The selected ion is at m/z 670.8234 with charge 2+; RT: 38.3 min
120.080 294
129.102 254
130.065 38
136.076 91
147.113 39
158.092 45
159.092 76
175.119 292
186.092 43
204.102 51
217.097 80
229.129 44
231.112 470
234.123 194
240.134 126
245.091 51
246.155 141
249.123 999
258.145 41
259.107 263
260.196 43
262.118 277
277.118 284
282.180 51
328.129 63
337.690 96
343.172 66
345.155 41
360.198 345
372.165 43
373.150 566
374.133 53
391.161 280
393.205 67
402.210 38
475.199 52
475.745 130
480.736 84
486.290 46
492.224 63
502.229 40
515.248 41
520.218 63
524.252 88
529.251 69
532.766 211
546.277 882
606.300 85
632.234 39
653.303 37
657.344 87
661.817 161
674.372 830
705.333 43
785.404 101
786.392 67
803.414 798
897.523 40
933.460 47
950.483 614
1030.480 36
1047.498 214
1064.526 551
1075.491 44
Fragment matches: 175.12 = y1 +R, 246.16 = y2 +A, 360.20 = y3 +N, 546.28 = y4 +W, 674.37 = y5 +K, 337.69 = y5^2, 803.41 = y6 +E, 402.21 = y6^2, 950.48 = y7 +F, 475.75 = y7^2, 1064.53 = y8 +N, 532.77 = y8^2, 606.30 = y9^2 +F, 277.12 = b2 +EF, 391.16 = b3 +N, 158.09 = y1-NH3, 229.13 = y2-NH3, 343.17 = y3-NH3, 529.25 = y4-NH3, 657.34 = y5-NH3, 785.40 = y6-H2O, 786.39 = y6-NH3, 393.21 = y6-H2O^2, 933.46 = y7-NH3, 1047.50 = y8-NH3, 524.25 = y8-NH3^2, 259.11 = b2-H2O, 373.15 = b3-H2O, 374.13 = b3-NH3, 520.22 = b4-H2O, 249.12 = a2, 661.82 = parent-H2O^2, 234.12 = int FN-CO, 240.13 = int EK-H2O, 258.15 = int EK, 262.12 = int FN, 372.17 = int WNA, 120.08 = immonium F, 159.09 = immonium W
Candidates:
1. EFNFEKWNAR | very strong
Chemical formula: C62H85N17O17; Calculated monoisotopic mass: 1339.6309 Da; Share of listed intensity explained: 84%; Bonds covered: 9 of 9; Protein: General transcription factor II-I (GTF2I, P78347); Organism: Homo sapiens; Residues the ladder does not order: none

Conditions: Species of origin: Homo sapiens. Sample conditions: clinical group: histologically normal; time: fetal; material: heart; extract: basic reversed-phase peptide fractionation; method: basic reversed-phase fractionation, LTQ Orbitrap Elite; fraction: 04. Digestion of the proteins employed trypsin. Frag. method: HCD.